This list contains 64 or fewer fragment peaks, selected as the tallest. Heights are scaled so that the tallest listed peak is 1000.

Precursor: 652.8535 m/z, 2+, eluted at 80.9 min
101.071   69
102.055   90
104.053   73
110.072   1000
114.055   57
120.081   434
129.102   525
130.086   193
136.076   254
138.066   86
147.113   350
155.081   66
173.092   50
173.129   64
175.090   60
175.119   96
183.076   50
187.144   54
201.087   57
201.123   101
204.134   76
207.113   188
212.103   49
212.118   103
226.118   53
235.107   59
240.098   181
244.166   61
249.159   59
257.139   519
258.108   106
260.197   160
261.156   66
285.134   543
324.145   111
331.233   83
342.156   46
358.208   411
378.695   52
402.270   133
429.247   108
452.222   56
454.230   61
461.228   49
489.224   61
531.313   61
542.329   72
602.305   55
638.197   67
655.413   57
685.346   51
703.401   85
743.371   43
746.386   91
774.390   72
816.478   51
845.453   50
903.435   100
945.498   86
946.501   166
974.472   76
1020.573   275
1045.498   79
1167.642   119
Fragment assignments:
imm H: 110.072
b2: 285.134
y1-H2O: 129.102
a2: 257.139
imm F: 120.081
y1: 147.113
y10: 1020.573
y1-NH3: 130.086
y2: 260.197
y4: 402.270
y11: 1167.642
b3-H2O: 324.145
b8: 903.435
imm E: 102.055
y7: 703.401
y3: 331.233
b9: 974.472
b7: 774.390
internal-TA-H2O: 155.081
y5: 531.313
b4: 489.224
internal-AE: 201.087
b8++: 452.222
b5: 602.305
b7-H2O++: 378.695
y8: 816.478
b6-H2O: 685.346
internal-AE-H2O: 183.076
internal-TA: 173.092
a4: 461.228
b3: 342.156
Interpretation: HFGFLTAEAALK
Reliability: confident, 99%
Lower-ranked matches: none
PTMs: none
Theoretical neutral mass: 1303.6925 Da
Precursor mass error: -0.0 ppm
Share of listed intensity explained: 64%
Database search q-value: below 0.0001
Observed mass: 1303.692 Da
Order not shown by the fragments: T6-A7

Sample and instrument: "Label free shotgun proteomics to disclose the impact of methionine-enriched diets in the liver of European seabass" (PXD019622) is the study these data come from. The sample is from Dicentrarchus labrax. The sample: material: liver; time: 85 days of feeding. Peptides were produced with trypsin as the protease. The experiment used Q Exactive as its mass spectrometer.